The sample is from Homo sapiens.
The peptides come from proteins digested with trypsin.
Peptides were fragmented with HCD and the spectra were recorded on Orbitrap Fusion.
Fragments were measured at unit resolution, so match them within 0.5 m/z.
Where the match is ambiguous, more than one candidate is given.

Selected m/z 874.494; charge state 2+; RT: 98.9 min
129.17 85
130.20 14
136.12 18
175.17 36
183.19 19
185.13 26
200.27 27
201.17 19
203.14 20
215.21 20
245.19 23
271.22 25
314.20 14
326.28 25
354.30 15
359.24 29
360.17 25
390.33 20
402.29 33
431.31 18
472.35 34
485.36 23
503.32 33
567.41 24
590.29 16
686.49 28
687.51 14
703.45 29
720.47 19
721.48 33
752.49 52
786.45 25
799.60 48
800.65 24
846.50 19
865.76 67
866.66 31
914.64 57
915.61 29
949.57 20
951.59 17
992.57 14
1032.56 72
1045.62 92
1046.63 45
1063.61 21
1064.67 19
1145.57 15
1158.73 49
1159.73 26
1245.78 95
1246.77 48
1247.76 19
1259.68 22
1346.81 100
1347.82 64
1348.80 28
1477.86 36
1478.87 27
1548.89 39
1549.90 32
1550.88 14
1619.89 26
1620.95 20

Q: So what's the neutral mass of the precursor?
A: 1746.973 Da [(m/z − 1.00728) × 2].

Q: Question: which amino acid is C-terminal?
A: Arginine (R)

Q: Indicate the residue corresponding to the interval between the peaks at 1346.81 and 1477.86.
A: Difference 131.05, in line with methionine (M) (residue mass 131.04).

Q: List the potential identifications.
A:
  KAAMTSLMDLTLLLAR (almost certain)

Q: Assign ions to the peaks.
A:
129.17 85 ?
130.20 14 ?
136.12 18 ?
175.17 36 y1
183.19 19 b2-NH3
185.13 26 ?
200.27 27 b2
201.17 19 ?
203.14 20 ?
215.21 20 ?
245.19 23 ?
271.22 25 b3
314.20 14 ?
326.28 25 ?
354.30 15 ?
359.24 29 y3
360.17 25 ?
390.33 20 ?
402.29 33 b4
431.31 18 ?
472.35 34 y4
485.36 23 b5-H2O
503.32 33 b5
567.41 24 y5-H2O
590.29 16 b6
686.49 28 y6
687.51 14 y6 isotope
703.45 29 b7
720.47 19 ?
721.48 33 ?
752.49 52 ?
786.45 25 ?
799.60 48 y7
800.65 24 y7 isotope
846.50 19 ?
865.76 67 parent-H2O++
866.66 31 ?
914.64 57 y8
915.61 29 y8 isotope
949.57 20 b9
951.59 17 ?
992.57 14 ?
1032.56 72 ?
1045.62 92 y9
1046.63 45 y9 isotope
1063.61 21 ?
1064.67 19 ?
1145.57 15 b11-H2O
1158.73 49 y10
1159.73 26 y10 isotope
1245.78 95 y11
1246.77 48 y11 isotope
1247.76 19 ?
1259.68 22 b12-NH3
1346.81 100 y12
1347.82 64 y12 isotope
1348.80 28 ?
1477.86 36 y13
1478.87 27 y13 isotope
1548.89 39 y14
1549.90 32 y14 isotope
1550.88 14 ?
1619.89 26 y15
1620.95 20 y15 isotope

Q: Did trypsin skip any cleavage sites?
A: 1 skipped, after K1.

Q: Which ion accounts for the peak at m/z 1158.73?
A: The peak at m/z 1158.73 belongs to y10, i.e. the last 10 residues (LMDLTLLLAR), charge 1+.

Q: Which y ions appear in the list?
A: y1, y3, y4, y6, y7, y8, y9, y10, y11, y12, y13, y14 and y15.

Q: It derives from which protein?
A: Tubulin-specific chaperone D (TBCD, Q9BTW9), residues 873 to 888.